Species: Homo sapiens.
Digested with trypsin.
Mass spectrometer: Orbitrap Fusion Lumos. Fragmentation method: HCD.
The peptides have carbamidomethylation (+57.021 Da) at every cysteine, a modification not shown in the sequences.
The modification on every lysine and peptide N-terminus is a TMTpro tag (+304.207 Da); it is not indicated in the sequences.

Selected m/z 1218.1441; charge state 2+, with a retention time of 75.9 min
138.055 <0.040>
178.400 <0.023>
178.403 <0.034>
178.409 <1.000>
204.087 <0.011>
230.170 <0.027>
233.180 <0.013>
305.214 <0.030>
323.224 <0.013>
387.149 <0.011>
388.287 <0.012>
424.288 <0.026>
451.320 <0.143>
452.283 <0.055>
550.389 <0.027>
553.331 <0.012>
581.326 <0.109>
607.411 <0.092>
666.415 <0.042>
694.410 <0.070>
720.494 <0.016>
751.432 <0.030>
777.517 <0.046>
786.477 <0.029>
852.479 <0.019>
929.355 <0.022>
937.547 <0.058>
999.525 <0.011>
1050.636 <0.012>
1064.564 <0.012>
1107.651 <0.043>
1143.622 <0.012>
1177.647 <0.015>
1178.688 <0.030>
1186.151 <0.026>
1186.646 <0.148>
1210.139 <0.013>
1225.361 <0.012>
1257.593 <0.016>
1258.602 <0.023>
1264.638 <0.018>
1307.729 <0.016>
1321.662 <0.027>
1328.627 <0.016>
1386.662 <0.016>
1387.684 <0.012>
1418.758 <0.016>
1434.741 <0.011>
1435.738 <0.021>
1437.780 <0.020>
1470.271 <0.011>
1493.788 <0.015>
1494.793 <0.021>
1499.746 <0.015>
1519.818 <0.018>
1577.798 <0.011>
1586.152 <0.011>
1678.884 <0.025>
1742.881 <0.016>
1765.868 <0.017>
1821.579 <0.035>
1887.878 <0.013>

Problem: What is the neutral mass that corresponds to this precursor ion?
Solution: 2434.274 Da, calculated as (m/z − 1.00728) × 2.

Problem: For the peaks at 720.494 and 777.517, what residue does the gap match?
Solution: The residue mass of glycine (G) is 57.021, which matches the gap of 57.023.

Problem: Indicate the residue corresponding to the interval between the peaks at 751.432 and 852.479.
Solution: A gap of 101.047 fits threonine (T), residue mass 101.048.

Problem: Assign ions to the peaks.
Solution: y1 +K at 451.320, y2 +V at 550.389, y3 +G at 607.411, y4 +L at 720.494, y5 +G at 777.517, y6 +C at 937.547, y7 +I at 1050.636, y8 +G at 1107.651, y9 +A at 1178.688, y10 +E at 1307.729, b1 +F at 452.283, b2 +E at 581.326, b3 +I at 694.410, b4 +G at 751.432, b5 +T at 852.479, b8 +M[Oxidation]EE at 1257.593, b9 +A at 1328.627, y11-H2O at 1418.758, y12-CH4SO at 1519.818, b7-CH4SO at 1064.564, b9-CH4SO at 1264.638, b10-CH4SO at 1321.662, b11-CH4SO at 1434.741, a1 at 424.288, a2 at 553.331, a3 at 666.415, p-CH4SO++ at 1186.151, internal-EEAG at 387.149, intact tag at 305.214, b8 isotope at 1258.602

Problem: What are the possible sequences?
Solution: FEIGTM[Oxidation]EEAGICGLGVK
Confidence: 99%